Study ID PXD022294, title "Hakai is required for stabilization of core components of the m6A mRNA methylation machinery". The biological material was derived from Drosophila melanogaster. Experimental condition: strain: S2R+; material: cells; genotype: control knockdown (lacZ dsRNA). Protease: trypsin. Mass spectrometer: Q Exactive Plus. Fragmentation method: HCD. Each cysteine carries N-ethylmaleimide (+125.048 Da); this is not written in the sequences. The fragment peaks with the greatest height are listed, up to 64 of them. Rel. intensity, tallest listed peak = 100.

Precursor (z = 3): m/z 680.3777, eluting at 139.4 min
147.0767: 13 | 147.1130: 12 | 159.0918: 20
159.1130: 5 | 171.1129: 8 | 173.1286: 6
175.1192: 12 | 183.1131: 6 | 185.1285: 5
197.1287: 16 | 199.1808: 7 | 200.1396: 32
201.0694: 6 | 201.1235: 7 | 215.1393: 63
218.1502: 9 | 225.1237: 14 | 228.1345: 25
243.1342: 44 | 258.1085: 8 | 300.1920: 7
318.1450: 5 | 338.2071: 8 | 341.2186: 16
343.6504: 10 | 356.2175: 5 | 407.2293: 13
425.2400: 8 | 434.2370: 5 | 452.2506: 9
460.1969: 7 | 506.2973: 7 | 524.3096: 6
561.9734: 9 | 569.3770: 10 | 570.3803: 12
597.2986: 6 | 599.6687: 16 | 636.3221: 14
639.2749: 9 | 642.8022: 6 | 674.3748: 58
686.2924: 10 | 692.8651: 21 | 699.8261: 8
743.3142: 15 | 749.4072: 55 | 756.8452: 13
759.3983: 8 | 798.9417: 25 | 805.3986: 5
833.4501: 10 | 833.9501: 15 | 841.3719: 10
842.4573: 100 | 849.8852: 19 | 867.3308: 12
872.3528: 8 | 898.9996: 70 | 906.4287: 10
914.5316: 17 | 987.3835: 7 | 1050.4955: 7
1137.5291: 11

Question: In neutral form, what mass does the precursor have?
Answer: Taking the proton mass 1.00728 off the m/z and then multiplying by 3 gives 2038.111 Da.

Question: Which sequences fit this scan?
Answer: ELISVLIKDRQYEYAAK - 99%

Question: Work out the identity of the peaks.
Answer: 147.1130 = y_1+; 200.1396 = y_2-H2O+; 201.1235 = y_2-NH3+; 215.1393 = a_2+; 218.1502 = y_2+; 225.1237 = b_2-H2O+; 243.1342 = b_2+; 300.1920 = int(ISV); 338.2071 = b_3-H2O+; 356.2175 = b_3+; 425.2400 = b_4-H2O+; 452.2506 = y_4+; 524.3096 = b_5-H2O+; 561.9734 = y_14+++; 599.6687 = y_15+++; 636.3221 = y_10++; 674.3748 = precursor-H2O+++; 692.8651 = y_11++; 749.4072 = y_12++; 798.9417 = y_13++; 833.4501 = y_14-H2O++; 833.9501 = y_14-NH3++; 842.4573 = y_14++; 898.9996 = y_15++
Probable co-eluting peptide: NLIWNNFSGSTHAYTTGR (3+), giving 175.1192 = y_1+; 228.1345 = b_2+; 341.2186 = b_3+; 434.2370 = y_4+; 597.2986 = y_5+; 805.3986 = y_7+; 1050.4955 = y_10+; 1137.5291 = y_11+